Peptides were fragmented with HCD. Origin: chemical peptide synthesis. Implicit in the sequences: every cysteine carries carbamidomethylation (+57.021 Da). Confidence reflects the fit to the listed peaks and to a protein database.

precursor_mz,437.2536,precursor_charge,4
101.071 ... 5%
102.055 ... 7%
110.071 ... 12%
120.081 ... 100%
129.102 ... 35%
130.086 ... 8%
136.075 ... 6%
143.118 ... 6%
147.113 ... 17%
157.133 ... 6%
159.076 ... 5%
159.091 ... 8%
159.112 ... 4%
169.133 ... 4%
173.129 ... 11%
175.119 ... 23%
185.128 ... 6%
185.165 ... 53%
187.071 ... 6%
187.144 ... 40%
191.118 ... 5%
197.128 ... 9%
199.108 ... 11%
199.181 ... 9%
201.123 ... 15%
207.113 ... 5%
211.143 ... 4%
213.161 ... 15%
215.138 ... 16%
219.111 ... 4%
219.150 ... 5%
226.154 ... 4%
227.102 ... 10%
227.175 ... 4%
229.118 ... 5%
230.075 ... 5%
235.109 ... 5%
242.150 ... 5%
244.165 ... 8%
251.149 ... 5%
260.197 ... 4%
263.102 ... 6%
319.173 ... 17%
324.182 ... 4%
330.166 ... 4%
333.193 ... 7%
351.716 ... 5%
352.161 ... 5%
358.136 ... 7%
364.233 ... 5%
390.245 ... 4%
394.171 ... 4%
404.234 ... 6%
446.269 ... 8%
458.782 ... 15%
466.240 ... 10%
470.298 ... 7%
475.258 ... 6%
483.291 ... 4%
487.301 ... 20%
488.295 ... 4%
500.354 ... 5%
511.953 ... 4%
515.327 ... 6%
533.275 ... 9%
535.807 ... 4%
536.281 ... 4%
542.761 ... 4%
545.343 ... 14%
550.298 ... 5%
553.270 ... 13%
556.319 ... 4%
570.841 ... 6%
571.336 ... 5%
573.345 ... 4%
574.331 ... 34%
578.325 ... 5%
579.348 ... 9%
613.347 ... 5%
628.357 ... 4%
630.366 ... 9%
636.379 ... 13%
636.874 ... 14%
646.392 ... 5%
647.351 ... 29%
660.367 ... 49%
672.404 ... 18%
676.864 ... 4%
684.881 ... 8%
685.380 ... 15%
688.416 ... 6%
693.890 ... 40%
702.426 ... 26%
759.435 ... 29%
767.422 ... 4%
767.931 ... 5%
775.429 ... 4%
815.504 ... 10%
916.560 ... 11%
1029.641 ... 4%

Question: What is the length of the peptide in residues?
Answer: Residues: 15.

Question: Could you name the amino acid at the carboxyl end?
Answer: That is arginine (R).

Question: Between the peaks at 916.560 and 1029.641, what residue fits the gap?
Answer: The residue matching the gap of 113.081 is leucine or isoleucine (L/I), residue mass 113.084.

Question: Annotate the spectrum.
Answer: 175.119 (y1) | 390.245 (y3) | 487.301 (y4) | 574.331 (y5) | 702.426 (y6) | 351.716 (y6(2+)) | 815.504 (y7) | 916.560 (y8) | 458.782 (y8(2+)) | 1029.641 (y9) | 515.327 (y9(2+)) | 579.348 (y10(2+)) | 636.379 (y11(2+)) | 693.890 (y12(2+)) | 767.422 (y13(2+)) | 511.953 (y13(3+)) | 213.161 (b2) | 475.258 (b4) | 556.319 (y5-H2O) | 570.841 (y10-NH3(2+)) | 684.881 (y12-H2O(2+)) | 685.380 (y12-NH3(2+)) | 578.325 (b10-NH3(2+)) | 185.165 (a2) | 187.144 (internal LT-CO) | 197.128 (internal LT-H2O) | 215.138 (internal LT) | 230.075 (internal DN) | 235.109 (internal FD-CO) | 242.150 (internal QL) | 263.102 (internal FD) | 358.136 (internal DNQ) | 101.071 (imm. Q) | 120.081 (imm. F) | 767.931 (y13(2+)+i)

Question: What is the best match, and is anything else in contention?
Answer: LVFDNQLTIKSPSKR (confidence 99%)

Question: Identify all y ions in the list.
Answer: y1, y3, y4, y5, y6, y7, y8, y9, y10, y11, y12 and y13.

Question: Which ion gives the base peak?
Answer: m/z 120.081 represents imm. F, namely the immonium ion of phenylalanine.